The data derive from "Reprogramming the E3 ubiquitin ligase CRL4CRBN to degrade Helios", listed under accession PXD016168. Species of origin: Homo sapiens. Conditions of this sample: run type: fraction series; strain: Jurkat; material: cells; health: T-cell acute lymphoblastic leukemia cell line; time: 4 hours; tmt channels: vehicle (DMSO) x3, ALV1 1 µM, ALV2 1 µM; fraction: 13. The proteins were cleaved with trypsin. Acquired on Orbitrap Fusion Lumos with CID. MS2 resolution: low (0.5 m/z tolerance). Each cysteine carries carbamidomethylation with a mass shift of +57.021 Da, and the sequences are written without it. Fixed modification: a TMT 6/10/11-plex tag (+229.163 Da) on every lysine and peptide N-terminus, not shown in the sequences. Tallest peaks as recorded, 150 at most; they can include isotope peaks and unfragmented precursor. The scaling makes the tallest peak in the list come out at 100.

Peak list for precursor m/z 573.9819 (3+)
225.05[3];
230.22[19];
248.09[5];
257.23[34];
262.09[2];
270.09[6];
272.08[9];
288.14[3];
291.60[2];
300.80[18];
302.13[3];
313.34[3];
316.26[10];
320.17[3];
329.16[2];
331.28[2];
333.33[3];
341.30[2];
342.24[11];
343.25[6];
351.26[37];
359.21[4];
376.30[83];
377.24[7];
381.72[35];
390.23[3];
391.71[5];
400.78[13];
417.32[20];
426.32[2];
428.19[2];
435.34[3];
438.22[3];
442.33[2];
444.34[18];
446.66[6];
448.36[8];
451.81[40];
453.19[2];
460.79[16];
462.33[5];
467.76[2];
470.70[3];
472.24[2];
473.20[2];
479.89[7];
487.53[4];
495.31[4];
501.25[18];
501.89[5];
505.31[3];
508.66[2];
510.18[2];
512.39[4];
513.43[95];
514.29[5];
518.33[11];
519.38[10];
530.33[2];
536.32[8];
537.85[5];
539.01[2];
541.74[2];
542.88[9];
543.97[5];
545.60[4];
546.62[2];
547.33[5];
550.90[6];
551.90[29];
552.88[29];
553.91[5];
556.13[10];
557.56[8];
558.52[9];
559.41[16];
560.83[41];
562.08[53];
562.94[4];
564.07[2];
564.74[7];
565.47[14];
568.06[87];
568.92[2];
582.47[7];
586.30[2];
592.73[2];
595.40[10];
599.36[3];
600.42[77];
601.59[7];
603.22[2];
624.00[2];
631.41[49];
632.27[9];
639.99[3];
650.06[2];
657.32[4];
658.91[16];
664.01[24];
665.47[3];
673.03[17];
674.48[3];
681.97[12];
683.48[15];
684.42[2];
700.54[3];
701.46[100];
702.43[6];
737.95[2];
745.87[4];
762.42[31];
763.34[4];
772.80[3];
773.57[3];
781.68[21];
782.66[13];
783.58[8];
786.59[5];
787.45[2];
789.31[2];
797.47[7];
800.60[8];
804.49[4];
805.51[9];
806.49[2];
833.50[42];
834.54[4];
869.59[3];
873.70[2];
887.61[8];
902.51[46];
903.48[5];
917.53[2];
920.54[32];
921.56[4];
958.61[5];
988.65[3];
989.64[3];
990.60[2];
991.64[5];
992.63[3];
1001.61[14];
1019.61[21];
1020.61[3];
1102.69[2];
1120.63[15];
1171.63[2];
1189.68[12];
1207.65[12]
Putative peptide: CQLMASVTSHK (0.99)
Molecular formula: C67[13C]8H128N18[15N]2O21S2 | Monoisotopic mass: 1718.9213 Da | Precursor mass error: +1.5 ppm | Cleavages seen: 10 of 10 | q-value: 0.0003 | From protein: HAUS augmin-like complex subunit 3 (HAUS3, Q68CZ6) | Protein positions: 123-133 | Species: Homo sapiens
What each peak is:
y1 376.30
y2 513.43
y2^2 257.23
y3 600.42
y3^2 300.80
y4 701.46
y4^2 351.26
y5 800.60
y5^2 400.78
y6 887.61
y7 958.61
b1 390.23
b2 518.33
b3 631.41
b3^2 316.26
b4 762.42
b4^2 381.72
b5 833.50
b5^2 417.32
b6 920.54
b6^2 460.79
b7 1019.61
b8 1120.63
b8^2 560.83
b9 1207.65
b10^2 673.03
y4-H2O 683.48
b6-H2O 902.51
b6-H2O^2 451.81
b7-H2O 1001.61
b8-H2O^2 551.90
b9-H2O 1189.68
b9-H2O^2 595.40
b10-H2O^2 664.01
y6^2 or y10^3 444.34
b2-NH3 or b7-H2O^2 501.25
precursor-H2O^3 568.06
y1 13C 377.24
y2 13C 514.29
y3 13C 601.59
b3 13C 632.27
y4 13C 702.43
b4 13C 763.34
b5 13C 834.54
b6 13C 921.56
b7 13C 1020.61